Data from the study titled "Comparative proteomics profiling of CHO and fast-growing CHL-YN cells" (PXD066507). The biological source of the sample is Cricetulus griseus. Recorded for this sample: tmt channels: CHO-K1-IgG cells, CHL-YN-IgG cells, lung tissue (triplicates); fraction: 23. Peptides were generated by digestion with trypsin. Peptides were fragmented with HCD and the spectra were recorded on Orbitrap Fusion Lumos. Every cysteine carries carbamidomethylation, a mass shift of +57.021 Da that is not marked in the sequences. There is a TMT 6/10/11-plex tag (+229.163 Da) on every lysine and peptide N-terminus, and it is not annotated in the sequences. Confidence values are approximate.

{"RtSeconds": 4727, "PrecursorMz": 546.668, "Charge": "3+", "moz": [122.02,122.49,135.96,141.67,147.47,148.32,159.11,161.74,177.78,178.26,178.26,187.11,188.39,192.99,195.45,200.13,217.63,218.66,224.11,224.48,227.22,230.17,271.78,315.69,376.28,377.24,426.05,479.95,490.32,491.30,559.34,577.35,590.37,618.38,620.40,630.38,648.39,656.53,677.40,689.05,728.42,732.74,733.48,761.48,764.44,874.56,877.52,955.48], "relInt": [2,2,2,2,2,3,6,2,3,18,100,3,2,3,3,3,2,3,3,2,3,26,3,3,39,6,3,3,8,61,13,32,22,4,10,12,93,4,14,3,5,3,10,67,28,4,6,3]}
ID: FLSAIISSVDK
Estimated confidence: very strong
Alternatives: none close
Modified residues: only the fixed ones; Cleavages seen: 10 of 10; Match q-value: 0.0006; Neutral mass: 1636.982 Da
Identified fragments:
| m/z | ion |
|---|---|
| 648.39 | b4+ |
| 761.48 | b5+ |
| 491.30 | y2+ |
| 376.28 | y1+ |
| 577.35 | b3+ |
| 764.44 | y5+ |
| 230.17 | intact tag |
| 590.37 | y3+ |
| 677.40 | y4+ |
| 559.34 | b3-H2O+ |
| 630.38 | b4-H2O+ |
| 733.48 | a5+ |
| 620.40 | a4+ |
| 490.32 | b2+ |
| 377.24 | b1+ |
| 159.11 | internal-SV-CO |
| 877.52 | y6+ |
| 874.56 | b6+ |
| 187.11 | internal-SV |